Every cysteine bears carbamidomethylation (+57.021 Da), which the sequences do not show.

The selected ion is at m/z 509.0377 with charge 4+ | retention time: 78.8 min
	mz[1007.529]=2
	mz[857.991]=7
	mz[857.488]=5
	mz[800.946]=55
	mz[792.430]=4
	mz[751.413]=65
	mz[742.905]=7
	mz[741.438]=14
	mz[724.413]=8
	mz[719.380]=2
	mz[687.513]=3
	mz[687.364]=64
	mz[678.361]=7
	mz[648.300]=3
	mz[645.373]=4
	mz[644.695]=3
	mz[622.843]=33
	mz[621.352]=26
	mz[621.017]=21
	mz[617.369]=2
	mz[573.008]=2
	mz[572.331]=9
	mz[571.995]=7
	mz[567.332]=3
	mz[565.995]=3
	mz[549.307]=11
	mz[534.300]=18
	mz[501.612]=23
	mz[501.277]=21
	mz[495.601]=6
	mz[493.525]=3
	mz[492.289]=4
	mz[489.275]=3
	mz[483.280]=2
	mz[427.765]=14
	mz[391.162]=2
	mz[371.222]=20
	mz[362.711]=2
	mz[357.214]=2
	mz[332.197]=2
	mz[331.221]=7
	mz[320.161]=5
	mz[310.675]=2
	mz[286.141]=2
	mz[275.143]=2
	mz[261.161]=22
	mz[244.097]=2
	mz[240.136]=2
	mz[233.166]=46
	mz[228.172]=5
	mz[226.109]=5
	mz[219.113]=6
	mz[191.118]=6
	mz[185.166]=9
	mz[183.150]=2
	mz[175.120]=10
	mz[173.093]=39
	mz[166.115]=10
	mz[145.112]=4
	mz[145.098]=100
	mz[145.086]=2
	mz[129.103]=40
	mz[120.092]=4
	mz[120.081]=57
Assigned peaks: 120.081: imm F; 145.098: a_2; 166.115: y_2++; 173.093: b_2; 175.120: y_1; 191.118: int(AF-CO); 219.113: int(AF); 228.172: int(VK); 233.166: int(FI-CO); 261.161: int(FI); 320.161: b_3; 331.221: y_2; 332.197: int(AFI); 357.214: int(VKE); 362.711: y_6-NH3++; 371.222: y_6++; 391.162: int(EFN); 427.765: y_7++; 483.280: y_8-H2O++; 492.289: y_8++; 501.277: y_12+++; 501.612: y_12+++ isotope; 534.300: y_13+++; 549.307: y_9++; 571.995: y_14+++; 572.331: y_14+++ isotope; 621.017: y_15+++; 621.352: y_15+++ isotope; 622.843: y_10++; 644.695: y_16+++; 678.361: y_11-H2O++; 687.364: y_11++; 724.413: y_6-NH3; 741.438: y_6; 742.905: y_12-NH3++; 751.413: y_12++; 792.430: y_13-NH3++; 800.946: y_13++; 857.488: y_14++; 857.991: y_14++ isotope
Match: TAFIVKEFNELPAIERR
Match confidence: 99%
Chemical formula: C93H149N25O26 | Theoretical neutral mass: 2032.1106 Da | Precursor error: +5.5 ppm | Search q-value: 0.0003 | Protein's organism: Pogona vitticeps | Precursor neutral mass: 2032.122 Da

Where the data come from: The study covers Anolis carolinensis and Pogona vitticeps. The study tests whether genes linked to claws (hair keratin homologs and epidermal differentiation complex genes EDYM1 and EDCCs) are expressed as proteins in lizard claws. Claws or claw-bearing toes and skin of the green anole and bearded dragon were compared by shotgun proteomics. Tissue lysed in urea/thiourea/CHAPSO/DTT at 70 °C, homogenized, reduced, alkylated, SP3 bead cleanup, trypsin/LysC digestion, SPE; nano-LC Ultimate 3000 with Orbitrap Exploris 480 and FAIMS. Experimental condition: material: back skin. The protein sample was treated with trypsin for digestion. These are HCD spectra acquired on Orbitrap Exploris 480.